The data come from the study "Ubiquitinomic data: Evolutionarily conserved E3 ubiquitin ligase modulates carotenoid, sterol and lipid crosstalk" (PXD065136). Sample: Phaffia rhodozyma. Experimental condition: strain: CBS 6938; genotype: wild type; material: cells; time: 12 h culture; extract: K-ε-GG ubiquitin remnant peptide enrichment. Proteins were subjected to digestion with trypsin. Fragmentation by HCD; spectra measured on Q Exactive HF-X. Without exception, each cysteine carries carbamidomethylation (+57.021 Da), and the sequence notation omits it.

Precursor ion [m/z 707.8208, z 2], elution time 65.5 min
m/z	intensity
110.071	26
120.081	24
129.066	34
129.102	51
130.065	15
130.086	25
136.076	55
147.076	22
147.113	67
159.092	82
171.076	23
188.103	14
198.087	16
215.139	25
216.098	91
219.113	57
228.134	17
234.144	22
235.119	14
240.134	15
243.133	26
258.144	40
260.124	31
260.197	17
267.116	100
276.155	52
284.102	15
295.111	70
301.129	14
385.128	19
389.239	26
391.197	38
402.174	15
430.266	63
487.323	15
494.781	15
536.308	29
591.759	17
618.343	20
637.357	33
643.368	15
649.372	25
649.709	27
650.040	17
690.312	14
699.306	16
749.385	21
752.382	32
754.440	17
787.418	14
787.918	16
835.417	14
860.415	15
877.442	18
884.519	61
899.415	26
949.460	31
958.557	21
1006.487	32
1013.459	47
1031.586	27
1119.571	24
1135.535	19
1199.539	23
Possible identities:
1. TNWNM(ox)DTFIEK (0.99)
Modifications: oxidation on M5
Error: +2.5 ppm
Backbone bonds with an ion: 9 of 10
Protein's organism: Phaffia rhodozyma
Precursor neutral mass: 1413.627 Da
Order not fixed by the main ion series: T1-N2
Marked peaks:
110.071	26	?
120.081	24	Imm-F
129.066	34	?
129.102	51	y1-18
130.065	15	?
130.086	25	y1-17
136.076	55	?
147.076	22	?
147.113	67	y1
159.092	82	Imm-W
171.076	23	?
188.103	14	a2
198.087	16	b2-18
215.139	25	?
216.098	91	b2
219.113	57	?
228.134	17	?
234.144	22	?
235.119	14	?
240.134	15	?
243.133	26	?
258.144	40	y2-18
260.124	31	?
260.197	17	?
267.116	100	?
276.155	52	y2
284.102	15	?
295.111	70	?
301.129	14	?
385.128	19	?
389.239	26	y3
391.197	38	?
402.174	15	b3
430.266	63	?
487.323	15	?
494.781	15	?
536.308	29	y4
591.759	17	y9-17^2
618.343	20	?
637.357	33	y5
643.368	15	?
649.372	25	?
649.709	27	?
650.040	17	?
690.312	14	?
699.306	16	p-17^2
749.385	21	?
752.382	32	y6
754.440	17	?
787.418	14	?
787.918	16	?
835.417	14	y7-64
860.415	15	?
877.442	18	?
884.519	61	?
899.415	26	y7
949.460	31	y8-64
958.557	21	?
1006.487	32	?
1013.459	47	y8
1031.586	27	?
1119.571	24	?
1135.535	19	y9-64
1199.539	23	y9